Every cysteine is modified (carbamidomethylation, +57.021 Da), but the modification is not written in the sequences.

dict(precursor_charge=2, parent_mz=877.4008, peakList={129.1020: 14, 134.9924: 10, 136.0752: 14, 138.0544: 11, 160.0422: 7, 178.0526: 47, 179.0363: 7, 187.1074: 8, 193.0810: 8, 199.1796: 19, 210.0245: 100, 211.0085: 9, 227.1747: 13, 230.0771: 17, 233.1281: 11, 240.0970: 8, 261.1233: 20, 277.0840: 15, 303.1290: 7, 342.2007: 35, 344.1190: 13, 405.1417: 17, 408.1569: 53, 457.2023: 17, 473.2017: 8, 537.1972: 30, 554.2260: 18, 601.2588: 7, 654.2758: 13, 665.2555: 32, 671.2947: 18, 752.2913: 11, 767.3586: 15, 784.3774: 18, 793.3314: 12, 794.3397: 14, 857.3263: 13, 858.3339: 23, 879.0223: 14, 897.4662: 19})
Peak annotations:
imm. Y: 136.0752
y2: 193.0810
a2: 199.1796
b2: 227.1747
y3-H2O: 303.1290
b3: 342.2007
internal NDN: 344.1190
internal M[Oxidation]EQ: 405.1417
internal PYM[Oxidation]: 408.1569
internal NDNI: 457.2023
internal PYM[Oxidation]E: 537.1972
internal PYM[Oxidation]EQ: 665.2555
internal PYM[Oxidation]EQS: 752.2913
b7-NH3: 767.3586
b7: 784.3774
y7-CH4SO: 793.3314
y7: 857.3263
b8: 897.4662
Best match: ILDVNDNIPYM[Oxidation]EQSS (fairly confident, 85%); or something else (doubtful, 15%)
PTMs: oxidation on M11 | Molecular formula: C74H116N18O29S | Calculated mass: 1752.7876 Da | Share of listed intensity explained: 46% | Backbone bonds with an ion: 5 of 14 | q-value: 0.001 | From protein: Desmoglein-1 (DSG1, Q02413) | Location: 259-273 | Protein's organism: Homo sapiens | Neutral mass: 1752.787 Da | Residues whose order the peaks leave open: V4-N7, P9-Q13

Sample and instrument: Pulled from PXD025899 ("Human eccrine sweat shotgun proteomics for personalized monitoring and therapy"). Taxonomy: Homo sapiens. Protein cleavage by trypsin. Data acquired on Q Exactive Plus. The peak lists were processed by MaxQuant, which moves fragments of known charge to their 1+ m/z.